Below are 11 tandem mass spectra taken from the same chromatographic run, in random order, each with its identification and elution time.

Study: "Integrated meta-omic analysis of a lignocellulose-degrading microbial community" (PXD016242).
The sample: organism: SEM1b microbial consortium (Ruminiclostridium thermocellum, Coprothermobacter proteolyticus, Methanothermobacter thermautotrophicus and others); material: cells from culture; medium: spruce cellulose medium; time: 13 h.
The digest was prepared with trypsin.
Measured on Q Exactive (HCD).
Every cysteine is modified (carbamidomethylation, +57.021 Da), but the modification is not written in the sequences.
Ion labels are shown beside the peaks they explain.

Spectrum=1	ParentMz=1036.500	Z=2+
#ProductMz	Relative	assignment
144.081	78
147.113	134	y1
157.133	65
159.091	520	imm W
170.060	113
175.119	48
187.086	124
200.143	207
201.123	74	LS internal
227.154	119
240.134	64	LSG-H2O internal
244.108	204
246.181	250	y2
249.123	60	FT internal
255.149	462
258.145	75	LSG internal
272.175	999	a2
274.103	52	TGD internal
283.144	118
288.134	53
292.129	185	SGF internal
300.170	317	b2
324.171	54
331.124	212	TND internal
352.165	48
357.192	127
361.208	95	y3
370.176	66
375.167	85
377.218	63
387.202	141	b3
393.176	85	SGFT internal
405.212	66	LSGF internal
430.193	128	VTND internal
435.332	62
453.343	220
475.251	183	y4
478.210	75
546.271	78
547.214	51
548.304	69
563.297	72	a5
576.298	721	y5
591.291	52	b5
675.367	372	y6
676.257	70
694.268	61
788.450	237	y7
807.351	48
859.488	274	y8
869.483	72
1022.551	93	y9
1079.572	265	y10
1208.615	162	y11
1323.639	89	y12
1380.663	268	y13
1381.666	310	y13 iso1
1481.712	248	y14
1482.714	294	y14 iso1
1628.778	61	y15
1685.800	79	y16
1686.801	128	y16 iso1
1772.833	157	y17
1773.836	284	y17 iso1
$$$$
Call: WLSGFTGDEGYALVTNDVK
Confidence in the match: secure
Elution time: 43.4 minutes

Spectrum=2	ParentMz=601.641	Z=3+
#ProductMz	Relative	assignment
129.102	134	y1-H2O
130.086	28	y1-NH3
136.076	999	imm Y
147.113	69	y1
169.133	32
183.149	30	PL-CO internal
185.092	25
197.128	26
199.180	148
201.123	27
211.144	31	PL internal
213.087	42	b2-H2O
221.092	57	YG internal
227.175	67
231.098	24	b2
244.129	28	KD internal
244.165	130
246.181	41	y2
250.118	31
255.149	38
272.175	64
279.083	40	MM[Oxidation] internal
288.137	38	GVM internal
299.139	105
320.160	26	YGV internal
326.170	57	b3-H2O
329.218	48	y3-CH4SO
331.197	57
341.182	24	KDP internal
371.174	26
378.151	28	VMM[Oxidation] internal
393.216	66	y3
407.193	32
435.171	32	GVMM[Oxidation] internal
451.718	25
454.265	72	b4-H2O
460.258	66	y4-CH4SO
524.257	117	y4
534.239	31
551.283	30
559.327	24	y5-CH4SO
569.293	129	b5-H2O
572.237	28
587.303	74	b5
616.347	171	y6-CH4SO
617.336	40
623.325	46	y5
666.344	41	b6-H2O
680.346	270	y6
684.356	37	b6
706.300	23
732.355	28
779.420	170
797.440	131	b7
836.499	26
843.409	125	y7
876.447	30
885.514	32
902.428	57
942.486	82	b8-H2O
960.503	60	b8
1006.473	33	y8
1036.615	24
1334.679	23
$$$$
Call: ETIKDPLYYGVMM[Oxidation]VK
Confidence in the match: probable
Elution time: 28.4 minutes

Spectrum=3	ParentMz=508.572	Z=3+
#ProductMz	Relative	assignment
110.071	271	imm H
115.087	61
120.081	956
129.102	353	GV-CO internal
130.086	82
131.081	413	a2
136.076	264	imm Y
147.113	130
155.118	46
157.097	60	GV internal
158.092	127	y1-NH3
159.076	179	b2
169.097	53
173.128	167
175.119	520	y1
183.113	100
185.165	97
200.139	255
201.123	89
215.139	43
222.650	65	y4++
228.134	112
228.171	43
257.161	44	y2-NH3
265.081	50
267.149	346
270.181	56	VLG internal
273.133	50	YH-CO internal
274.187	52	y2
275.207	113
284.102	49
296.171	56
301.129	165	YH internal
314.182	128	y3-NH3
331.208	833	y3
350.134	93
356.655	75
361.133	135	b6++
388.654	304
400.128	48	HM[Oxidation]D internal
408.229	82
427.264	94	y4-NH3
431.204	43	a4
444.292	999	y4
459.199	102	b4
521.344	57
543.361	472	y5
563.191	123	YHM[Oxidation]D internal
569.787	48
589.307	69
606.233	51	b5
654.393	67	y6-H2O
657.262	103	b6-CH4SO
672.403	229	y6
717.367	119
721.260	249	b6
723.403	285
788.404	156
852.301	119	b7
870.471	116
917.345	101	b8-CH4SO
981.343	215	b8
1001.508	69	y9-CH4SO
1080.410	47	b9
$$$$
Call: SAYHM[Oxidation]DMEVLGVR
Confidence in the match: secure
Elution time: 18.2 minutes

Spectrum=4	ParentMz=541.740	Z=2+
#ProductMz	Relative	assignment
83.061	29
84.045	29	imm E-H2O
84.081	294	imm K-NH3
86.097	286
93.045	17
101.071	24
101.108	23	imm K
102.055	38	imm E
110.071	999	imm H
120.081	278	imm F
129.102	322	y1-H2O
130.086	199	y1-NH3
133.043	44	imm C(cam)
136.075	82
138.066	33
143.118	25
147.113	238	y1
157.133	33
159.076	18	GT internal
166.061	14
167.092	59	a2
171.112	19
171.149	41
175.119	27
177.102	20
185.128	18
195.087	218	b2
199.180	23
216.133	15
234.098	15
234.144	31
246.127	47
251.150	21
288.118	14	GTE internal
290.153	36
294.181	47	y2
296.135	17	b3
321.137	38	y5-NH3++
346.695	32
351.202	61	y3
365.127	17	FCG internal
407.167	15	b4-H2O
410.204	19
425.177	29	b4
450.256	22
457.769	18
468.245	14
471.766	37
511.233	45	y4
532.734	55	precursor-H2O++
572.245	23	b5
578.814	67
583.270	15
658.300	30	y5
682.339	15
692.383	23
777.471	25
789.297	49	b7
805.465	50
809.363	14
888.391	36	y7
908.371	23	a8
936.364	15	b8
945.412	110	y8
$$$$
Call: HGTEFCGFK
Confidence in the match: secure
Elution time: 13.3 minutes

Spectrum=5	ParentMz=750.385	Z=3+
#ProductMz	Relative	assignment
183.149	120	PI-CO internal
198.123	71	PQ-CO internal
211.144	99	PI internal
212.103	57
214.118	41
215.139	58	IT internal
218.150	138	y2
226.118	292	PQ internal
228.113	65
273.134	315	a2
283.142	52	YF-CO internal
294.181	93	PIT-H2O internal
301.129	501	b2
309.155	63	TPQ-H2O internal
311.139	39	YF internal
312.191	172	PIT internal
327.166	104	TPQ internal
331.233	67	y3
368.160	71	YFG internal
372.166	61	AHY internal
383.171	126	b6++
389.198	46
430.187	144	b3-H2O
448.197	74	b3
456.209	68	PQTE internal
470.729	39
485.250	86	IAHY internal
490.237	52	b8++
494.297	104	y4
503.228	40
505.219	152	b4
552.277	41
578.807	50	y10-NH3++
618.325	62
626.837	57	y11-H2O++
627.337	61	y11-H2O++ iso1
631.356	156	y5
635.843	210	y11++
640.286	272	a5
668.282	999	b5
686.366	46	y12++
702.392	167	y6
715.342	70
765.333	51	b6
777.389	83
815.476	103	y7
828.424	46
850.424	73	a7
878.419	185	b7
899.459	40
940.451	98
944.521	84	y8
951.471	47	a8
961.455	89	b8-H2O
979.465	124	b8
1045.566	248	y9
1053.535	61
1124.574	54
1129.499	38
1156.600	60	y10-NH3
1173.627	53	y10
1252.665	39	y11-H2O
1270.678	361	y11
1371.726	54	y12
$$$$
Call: HYFGYPITPQTEIAHYLAK
Confidence in the match: secure
Elution time: 31.2 minutes

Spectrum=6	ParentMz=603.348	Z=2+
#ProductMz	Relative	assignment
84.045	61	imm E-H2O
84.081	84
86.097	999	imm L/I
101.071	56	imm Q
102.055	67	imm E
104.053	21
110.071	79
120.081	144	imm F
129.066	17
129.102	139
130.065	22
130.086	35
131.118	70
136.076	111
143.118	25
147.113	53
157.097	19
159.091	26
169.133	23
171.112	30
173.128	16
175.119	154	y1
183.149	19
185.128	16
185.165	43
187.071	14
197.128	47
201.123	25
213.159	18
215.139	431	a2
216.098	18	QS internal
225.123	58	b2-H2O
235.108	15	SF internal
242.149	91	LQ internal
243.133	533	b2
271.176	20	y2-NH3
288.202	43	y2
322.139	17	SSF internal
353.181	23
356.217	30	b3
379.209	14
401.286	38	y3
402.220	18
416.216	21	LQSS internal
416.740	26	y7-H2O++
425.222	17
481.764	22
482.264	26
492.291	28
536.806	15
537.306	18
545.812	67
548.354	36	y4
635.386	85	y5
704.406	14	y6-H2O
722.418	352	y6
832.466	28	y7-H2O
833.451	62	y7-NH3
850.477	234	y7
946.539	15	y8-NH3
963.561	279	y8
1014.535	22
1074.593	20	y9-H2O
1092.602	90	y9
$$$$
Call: IELQSSFLLR
Confidence in the match: secure
Elution time: 35.0 minutes

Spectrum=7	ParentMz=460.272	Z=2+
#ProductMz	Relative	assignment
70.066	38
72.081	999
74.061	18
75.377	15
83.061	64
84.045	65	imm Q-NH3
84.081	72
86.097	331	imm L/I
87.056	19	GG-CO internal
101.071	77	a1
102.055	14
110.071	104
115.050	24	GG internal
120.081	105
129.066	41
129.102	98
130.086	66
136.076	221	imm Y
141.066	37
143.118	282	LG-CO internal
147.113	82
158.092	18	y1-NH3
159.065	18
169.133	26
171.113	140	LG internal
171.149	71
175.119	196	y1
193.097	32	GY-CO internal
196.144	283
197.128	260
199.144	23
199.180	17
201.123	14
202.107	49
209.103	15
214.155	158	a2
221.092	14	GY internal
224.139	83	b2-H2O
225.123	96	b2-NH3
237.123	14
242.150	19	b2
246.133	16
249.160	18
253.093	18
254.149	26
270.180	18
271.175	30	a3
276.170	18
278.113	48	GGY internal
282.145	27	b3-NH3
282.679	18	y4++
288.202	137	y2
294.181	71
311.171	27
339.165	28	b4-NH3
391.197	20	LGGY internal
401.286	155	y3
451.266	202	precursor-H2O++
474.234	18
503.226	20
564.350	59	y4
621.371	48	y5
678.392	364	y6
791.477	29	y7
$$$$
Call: QLGGYILR
Confidence in the match: secure
Elution time: 20.6 minutes

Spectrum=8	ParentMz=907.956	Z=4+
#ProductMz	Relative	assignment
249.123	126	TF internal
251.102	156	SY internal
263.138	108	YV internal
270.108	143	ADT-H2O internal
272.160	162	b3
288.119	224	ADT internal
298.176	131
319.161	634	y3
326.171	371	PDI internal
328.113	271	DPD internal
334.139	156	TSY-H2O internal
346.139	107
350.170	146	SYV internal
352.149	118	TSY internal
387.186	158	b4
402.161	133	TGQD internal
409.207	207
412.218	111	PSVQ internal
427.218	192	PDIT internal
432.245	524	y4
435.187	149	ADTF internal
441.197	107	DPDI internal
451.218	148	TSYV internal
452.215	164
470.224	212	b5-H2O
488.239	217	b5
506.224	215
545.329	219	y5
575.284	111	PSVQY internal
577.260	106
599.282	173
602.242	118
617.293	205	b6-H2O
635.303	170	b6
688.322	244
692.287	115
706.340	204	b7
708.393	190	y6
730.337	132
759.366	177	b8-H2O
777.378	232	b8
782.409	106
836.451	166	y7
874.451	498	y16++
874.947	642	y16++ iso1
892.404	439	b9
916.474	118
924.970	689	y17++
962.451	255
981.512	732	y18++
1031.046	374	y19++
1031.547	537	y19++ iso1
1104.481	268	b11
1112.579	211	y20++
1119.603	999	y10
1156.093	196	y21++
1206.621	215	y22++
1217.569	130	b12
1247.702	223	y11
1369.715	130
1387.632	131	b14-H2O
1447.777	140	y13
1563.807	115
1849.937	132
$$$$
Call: SIADTFAADPDITSYVITGQDAEKPSVQYIIDGK
Confidence in the match: secure
Elution time: 50.8 minutes

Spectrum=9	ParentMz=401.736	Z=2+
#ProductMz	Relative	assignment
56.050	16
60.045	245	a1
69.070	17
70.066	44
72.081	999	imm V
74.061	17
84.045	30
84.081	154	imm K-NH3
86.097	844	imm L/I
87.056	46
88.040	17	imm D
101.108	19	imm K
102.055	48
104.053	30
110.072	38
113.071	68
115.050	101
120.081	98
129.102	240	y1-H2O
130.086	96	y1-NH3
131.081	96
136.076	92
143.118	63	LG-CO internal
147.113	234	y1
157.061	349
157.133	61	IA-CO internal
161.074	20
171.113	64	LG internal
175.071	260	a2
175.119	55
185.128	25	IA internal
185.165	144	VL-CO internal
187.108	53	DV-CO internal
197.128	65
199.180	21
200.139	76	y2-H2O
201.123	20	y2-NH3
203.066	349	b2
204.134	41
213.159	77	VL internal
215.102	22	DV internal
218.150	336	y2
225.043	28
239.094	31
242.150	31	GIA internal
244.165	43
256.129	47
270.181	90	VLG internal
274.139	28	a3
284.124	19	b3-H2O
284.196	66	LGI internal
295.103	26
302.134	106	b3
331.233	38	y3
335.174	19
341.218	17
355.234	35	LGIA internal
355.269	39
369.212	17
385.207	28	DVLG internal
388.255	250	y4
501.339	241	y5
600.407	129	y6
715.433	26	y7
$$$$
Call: SDVLGIAK
Confidence in the match: secure
Elution time: 16.9 minutes

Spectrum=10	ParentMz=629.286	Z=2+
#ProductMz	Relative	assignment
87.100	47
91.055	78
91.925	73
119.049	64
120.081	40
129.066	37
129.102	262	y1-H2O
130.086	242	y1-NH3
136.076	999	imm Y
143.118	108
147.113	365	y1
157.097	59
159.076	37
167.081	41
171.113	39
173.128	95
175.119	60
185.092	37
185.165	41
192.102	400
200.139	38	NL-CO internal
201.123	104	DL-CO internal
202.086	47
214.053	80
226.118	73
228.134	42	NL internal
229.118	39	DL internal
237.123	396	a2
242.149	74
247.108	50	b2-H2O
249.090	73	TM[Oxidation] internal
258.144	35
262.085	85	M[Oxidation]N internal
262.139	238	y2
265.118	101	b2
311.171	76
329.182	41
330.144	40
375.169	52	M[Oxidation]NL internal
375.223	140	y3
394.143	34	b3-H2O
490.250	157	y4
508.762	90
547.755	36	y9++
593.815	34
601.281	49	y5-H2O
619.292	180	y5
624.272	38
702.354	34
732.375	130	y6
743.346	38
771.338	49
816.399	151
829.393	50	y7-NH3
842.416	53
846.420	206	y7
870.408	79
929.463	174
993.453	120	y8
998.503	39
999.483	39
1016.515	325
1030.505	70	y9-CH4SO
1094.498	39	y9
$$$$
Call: YTM[Oxidation]NLEDLDK
Confidence in the match: secure
Elution time: 16.9 minutes

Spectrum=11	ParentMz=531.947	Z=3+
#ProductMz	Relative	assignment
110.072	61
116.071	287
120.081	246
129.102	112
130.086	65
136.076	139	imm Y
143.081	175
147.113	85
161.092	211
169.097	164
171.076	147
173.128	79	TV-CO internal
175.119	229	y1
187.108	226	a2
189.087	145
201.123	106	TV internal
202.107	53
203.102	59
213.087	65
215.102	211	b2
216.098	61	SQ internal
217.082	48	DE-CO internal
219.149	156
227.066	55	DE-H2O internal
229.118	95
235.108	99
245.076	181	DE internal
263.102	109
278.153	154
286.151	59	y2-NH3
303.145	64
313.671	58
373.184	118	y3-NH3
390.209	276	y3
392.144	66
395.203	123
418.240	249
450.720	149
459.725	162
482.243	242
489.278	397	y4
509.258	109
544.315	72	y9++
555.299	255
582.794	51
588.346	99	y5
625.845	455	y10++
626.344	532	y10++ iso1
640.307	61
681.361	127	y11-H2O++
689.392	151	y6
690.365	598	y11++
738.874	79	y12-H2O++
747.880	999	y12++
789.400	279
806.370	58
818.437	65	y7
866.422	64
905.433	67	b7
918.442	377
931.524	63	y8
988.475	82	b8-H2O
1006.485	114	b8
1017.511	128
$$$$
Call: VDEYRIETVVSQR
Confidence in the match: secure
Elution time: 18.1 minutes